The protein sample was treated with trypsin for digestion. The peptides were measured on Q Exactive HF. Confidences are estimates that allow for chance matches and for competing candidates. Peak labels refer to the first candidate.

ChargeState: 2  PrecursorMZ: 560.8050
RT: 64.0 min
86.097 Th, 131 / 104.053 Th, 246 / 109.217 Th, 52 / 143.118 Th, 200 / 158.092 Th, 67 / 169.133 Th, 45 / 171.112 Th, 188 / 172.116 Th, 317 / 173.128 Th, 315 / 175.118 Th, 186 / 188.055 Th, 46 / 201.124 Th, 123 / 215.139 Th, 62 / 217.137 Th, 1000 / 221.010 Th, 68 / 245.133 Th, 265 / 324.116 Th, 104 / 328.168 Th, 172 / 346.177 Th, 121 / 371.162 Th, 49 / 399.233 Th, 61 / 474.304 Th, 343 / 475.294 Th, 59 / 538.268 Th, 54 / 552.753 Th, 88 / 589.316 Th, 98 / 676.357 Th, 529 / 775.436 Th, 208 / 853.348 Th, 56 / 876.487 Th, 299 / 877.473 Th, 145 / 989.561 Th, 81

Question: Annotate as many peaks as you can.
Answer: 175.118 (y1); 474.304 (y4); 676.357 (y6); 775.436 (y7); 876.487 (y8); 989.561 (y9); 245.133 (b2); 346.177 (b3); 158.092 (y1-NH3); 328.168 (b3-H2O); 217.137 (a2); 173.128 (int. TV-CO); 201.124 (int. TV); 215.139 (int. LT); 86.097 (L/I immonium); 104.053 (M immonium)

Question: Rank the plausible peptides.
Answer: MLTVSDVSLR (prob. 99%)

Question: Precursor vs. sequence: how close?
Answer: We calculate m/z 560.8052, so the error is -0.3 ppm.

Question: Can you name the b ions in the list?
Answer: b2 and b3.